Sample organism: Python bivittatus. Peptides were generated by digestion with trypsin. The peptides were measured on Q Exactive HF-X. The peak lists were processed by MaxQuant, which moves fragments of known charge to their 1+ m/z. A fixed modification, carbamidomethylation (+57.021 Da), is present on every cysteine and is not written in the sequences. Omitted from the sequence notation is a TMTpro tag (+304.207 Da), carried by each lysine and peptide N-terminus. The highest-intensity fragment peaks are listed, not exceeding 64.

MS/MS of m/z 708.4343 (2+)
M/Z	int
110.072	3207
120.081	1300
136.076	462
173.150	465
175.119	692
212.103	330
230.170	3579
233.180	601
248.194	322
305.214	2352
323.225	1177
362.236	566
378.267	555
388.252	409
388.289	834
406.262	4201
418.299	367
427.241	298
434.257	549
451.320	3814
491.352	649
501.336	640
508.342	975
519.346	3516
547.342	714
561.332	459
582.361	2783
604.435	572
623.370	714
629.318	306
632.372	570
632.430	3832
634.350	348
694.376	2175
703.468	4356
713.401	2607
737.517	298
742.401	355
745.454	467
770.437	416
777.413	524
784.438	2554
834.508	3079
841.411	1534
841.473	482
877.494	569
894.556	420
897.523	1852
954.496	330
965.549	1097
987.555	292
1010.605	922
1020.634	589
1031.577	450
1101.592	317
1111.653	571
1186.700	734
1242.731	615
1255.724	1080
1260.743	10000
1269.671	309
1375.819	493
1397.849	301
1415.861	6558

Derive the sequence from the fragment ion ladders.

The precursor's neutral mass is 1414.854 Da, given m/z 708.4343 and charge 2+.

Reading the y ions from the C-terminus, with water plus a proton (19.018) as the start:
y1 451.320: +432.302 = K(+304.21)
y2 582.361: +131.041 = M
y3 713.401: +131.040 = M
y4 784.438: +71.037 = A
y5 897.523: +113.085 = L/I
y6 1010.605: +113.082 = L/I
From the final y ion to the full peptide (MH+): 405.26 = T with the terminal +304.21

b ladder, starting at 1.007 for a proton, read from the N-terminus:
b1 406.262: +405.255 = T with the terminal +304.21
b2 519.346: +113.084 = L/I
b3 632.430: +113.084 = L/I
b4 703.468: +71.038 = A
b5 834.508: +131.040 = M
b6 965.549: +131.041 = M
From: last b ion; to: whole peptide (MH+ - H2O); difference: 432.30 = K(+304.21)

Sequence matched: TILAMMK (theoretical mass 1414.854 Da). Caveat: nothing in these steps tells L from I.

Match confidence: 0.99
What each peak is: 305.214 is intact tag | 378.267 is a1 | 406.262 is b1 | 451.320 is y1 | 491.352 is a2 | 501.336 is b2-H2O | 519.346 is b2 | 582.361 is y2 | 604.435 is a3 | 632.430 is b3 | 703.468 is b4 | 713.401 is y3 | 784.438 is y4 | 834.508 is b5 | 897.523 is y5 | 965.549 is b6 | 1010.605 is y6 | 1415.861 is parent